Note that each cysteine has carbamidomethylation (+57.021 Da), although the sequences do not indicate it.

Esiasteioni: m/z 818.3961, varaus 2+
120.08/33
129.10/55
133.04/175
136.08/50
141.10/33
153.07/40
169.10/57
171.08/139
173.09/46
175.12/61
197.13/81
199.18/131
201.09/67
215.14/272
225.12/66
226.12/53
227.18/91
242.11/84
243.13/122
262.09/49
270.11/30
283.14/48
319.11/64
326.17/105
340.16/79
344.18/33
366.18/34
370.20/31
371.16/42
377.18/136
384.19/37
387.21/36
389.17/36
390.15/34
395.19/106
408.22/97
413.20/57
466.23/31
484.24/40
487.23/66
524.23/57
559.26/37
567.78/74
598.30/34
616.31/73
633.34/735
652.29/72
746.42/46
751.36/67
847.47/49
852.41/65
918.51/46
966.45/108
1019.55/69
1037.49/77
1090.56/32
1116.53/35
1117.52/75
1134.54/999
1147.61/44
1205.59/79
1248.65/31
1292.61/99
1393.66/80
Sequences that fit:
#1 EITSAPANTVQSMMR (99%)
Mods: none
Intensity explained: 47%
Cleavages seen: 10 of 14
Precursor neutral mass: 1634.778 Da
Order taken from the database: E1-I2, S4-A5, S12-M14
Peak assignments: 1134.54 y10 | 215.14 a2 | 243.13 b2 | 966.45 y8 | 326.17 b3-18 | 1292.61 y12 | 1393.66 y13 | 1037.49 y9 | 1117.52 y10-17 | 567.78 y10^2 | 652.29 y5 | 751.36 y6 | 225.12 b2-18 | 852.41 y7 | 175.12 y1 | 524.23 y4 | 169.10 internal AP | 413.20 b4-18 | 283.14 internal PAN | 484.24 b5-18 | 559.26 y10-17^2 | 384.19 internal PANT | 1116.53 y10-18 | 141.10 internal AP-28 | 344.18 b3

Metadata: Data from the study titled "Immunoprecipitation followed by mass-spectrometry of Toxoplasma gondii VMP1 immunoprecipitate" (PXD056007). Source organism: Toxoplasma gondii RH. The sample: strain: RH TIR1; material: tachyzoites grown in human foreskin fibroblasts; genotype: VMP1 auxin-inducible degron, HA-tagged; treatment: no auxin (IAA); time: 48 h post-infection; extract: anti-HA immunoprecipitate. For digestion, trypsin was used. MS2 spectra: HCD, acquired on Q Exactive HF.